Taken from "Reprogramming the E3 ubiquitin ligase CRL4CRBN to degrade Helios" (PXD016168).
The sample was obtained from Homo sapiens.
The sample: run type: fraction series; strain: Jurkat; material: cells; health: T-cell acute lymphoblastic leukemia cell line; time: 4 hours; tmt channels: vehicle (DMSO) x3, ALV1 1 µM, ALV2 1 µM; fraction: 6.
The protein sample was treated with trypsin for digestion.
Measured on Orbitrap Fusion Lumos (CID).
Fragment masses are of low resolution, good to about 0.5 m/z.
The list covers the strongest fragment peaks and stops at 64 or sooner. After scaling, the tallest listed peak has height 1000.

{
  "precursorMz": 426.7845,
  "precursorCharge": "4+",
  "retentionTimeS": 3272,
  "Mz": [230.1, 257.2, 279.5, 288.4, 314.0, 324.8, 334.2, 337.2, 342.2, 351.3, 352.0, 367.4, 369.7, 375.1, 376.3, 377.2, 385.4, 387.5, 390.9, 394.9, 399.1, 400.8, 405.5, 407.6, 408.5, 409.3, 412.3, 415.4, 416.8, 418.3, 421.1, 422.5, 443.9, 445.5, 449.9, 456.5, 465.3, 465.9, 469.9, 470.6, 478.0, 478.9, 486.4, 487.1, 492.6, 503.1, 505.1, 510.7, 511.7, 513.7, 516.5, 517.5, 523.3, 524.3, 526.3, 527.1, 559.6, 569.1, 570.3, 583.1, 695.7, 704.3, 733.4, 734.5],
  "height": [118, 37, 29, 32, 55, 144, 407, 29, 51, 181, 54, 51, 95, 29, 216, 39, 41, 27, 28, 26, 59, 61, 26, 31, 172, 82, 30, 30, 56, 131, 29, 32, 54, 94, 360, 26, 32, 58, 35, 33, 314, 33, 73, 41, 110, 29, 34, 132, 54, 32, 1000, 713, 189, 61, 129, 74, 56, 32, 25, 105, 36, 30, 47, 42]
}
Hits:
1) (+229.16)-K(+229.16)IDRPLFK(+229.16) - firm, 98%
Modifications: a TMT 6/10/11-plex tag on the N-terminus, a TMT 6/10/11-plex tag on K1 and a TMT 6/10/11-plex tag on K8; Theoretical neutral mass: 1703.1066 Da; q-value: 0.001; Precursor neutral mass: 1703.109 Da
Peak assignments: {"324.8": "b4^3", "376.3": "y1", "377.2": "y1 isotope", "408.5": "b3^2", "445.5": "y5^2", "523.3": "y2", "524.3": "y2 isotope", "733.4": "y4"}